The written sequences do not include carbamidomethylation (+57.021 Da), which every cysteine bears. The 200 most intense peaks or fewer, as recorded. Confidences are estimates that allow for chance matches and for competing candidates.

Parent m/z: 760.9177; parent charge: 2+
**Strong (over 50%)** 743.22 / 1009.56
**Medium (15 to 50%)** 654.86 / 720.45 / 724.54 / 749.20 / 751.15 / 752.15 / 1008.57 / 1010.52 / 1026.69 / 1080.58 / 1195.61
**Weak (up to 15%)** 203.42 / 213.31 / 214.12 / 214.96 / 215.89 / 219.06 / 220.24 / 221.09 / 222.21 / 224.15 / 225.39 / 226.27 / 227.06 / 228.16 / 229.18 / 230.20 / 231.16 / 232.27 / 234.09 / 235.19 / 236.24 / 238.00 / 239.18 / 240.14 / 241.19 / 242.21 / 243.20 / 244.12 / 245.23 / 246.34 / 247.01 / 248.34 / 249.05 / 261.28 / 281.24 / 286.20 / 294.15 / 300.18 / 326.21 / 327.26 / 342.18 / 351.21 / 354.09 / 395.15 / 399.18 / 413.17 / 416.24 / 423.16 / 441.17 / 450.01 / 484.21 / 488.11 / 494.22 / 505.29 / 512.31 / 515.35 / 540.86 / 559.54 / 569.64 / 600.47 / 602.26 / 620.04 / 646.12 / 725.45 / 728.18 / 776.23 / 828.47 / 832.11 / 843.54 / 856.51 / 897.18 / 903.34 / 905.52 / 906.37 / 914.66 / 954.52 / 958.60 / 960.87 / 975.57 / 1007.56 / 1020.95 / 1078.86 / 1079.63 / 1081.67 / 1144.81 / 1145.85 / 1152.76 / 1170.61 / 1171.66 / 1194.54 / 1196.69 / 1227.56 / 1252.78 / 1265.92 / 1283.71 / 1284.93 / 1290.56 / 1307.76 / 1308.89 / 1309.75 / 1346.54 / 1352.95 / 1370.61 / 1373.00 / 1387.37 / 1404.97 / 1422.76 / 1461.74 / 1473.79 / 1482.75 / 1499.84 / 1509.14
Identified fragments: y10 1009.56, prec-H2O 2+ 752.15, y13 2+ 654.86, y12 1195.61, y10 13C 1010.52, y11 1080.58, b5 512.31, y10 2+ 505.29, a8 828.47, b13 1283.71, b12 1170.61, b8 856.51, y11 2+ 540.86, b5-H2O 494.22, y11 13C 1081.67, y3 351.21, y12 13C 1196.69, b4 441.17, b12 13C 1171.66, b14 1370.61, b3 326.21
Rank 1: VLLDAPCSGTGVISK(+4.03)
How sure: high
Molecular formula: C65H109[2H]4N17O22S | Calculated monoisotopic mass: 1519.8218 Da | Bond coverage: 8 of 14 | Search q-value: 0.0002 | Protein match: 28S rRNA (cytosine(4447)-C(5))-methyltransferase (NOP2, P46087) | Taxon: Homo sapiens | Order not fixed by the main ion series: V1-L2, P6-S8, G9-V12

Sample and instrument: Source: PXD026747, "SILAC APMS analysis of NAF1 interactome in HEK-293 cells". The biological source of the sample is Homo sapiens. Experimental condition: strain: Flp-In T-REx 293; material: cells; time: 3 h induction. Cleaved with trypsin. Spectrometer: LTQ Orbitrap Elite. The fragment scans are low resolution (about ±0.5 m/z).